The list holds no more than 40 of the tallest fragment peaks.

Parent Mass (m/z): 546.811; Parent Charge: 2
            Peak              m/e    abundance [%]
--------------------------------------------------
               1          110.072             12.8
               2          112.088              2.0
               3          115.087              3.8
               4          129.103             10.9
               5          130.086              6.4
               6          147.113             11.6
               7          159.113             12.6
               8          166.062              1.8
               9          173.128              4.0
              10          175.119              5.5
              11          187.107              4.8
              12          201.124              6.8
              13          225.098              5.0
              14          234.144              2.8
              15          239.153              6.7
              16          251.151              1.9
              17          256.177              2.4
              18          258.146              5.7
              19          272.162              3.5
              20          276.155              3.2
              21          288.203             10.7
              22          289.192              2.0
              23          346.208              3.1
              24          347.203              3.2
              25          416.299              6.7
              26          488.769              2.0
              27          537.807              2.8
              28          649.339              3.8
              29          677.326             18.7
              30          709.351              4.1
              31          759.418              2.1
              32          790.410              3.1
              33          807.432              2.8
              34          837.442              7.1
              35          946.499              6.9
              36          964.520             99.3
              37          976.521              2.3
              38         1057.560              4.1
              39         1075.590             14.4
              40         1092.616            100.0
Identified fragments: 112.088 immonium R-NH3, 129.103 y1-H2O, 130.086 y1-NH3, 147.113 y1, 239.153 b2-NH3, 256.177 b2, 416.299 y3, 488.769 y7-NH3²⁺, 537.807 precursor-H2O²⁺, 677.326 b5, 790.410 b6, 837.442 y6, 976.521 y7-NH3, 1092.616 precursor
Possible peptides:
- VREYELRK (prob. 98%)
Modifications: none
Calculated monoisotopic mass: 1091.6087 Da
Share of listed intensity explained: 44%
Bonds covered: 4 of 7
Organism: Rattus norvegicus
Order not shown by the fragments: V1-R2, E3-E5

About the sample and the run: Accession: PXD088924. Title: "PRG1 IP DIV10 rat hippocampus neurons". Species sampled: Rattus norvegicus. Sample conditions: material: primary hippocampal neurons, immunoprecipitate; time: 10 days in vitro. Peptides were produced with trypsin as the protease. Instrument used: Q Exactive HF-X. Peaks come from MaxQuant's processed lists, in which most multiply charged fragments are given as 1+.